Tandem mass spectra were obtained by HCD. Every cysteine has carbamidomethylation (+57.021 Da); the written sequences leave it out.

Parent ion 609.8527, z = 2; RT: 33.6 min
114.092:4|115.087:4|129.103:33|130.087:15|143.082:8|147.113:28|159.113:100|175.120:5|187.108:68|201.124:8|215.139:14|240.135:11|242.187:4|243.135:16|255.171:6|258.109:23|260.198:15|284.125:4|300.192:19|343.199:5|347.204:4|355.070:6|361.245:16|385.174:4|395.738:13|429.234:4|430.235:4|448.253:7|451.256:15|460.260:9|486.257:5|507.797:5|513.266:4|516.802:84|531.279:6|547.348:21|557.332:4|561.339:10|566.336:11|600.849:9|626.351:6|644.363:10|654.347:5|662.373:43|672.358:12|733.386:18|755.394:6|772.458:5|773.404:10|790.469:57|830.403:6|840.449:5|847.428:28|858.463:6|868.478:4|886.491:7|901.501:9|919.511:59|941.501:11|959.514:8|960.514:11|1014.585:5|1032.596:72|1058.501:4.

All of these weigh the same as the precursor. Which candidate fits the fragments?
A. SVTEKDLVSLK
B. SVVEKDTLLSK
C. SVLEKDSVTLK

Option: C; peptide: SVLEKDSVTLK. The counts of b and y ions that match are 8 for A, 5 for B and 19 for C.

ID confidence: 99%
Interpreted peaks: 129.103 [y1-H2O+], 130.087 [y1-NH3+], 147.113 [y1+], 159.113 [a2+], 187.108 [b2+], 201.124 [int. VT], 215.139 [int. TL], 242.187 [y2-H2O+], 243.135 [int. LE], 260.198 [y2+], 300.192 [b3+], 361.245 [y3+], 395.738 [y7++], 429.234 [b4+], 451.256 [y8-H2O++], 460.260 [y8++], 486.257 [int. LEKD], 507.797 [y9-H2O++], 516.802 [y9++], 547.348 [y5+], 557.332 [b5+], 566.336 [y10++], 600.849 [precursor-H2O++], 644.363 [y6-H2O+], 654.347 [b6-H2O+], 662.373 [y6+], 672.358 [b6+], 772.458 [y7-H2O+], 790.469 [y7+], 840.449 [b8-H2O+], 858.463 [b8+], 901.501 [y8-H2O+], 919.511 [y8+], 941.501 [b9-H2O+], 959.514 [b9+], 1014.585 [y9-H2O+], 1032.596 [y9+]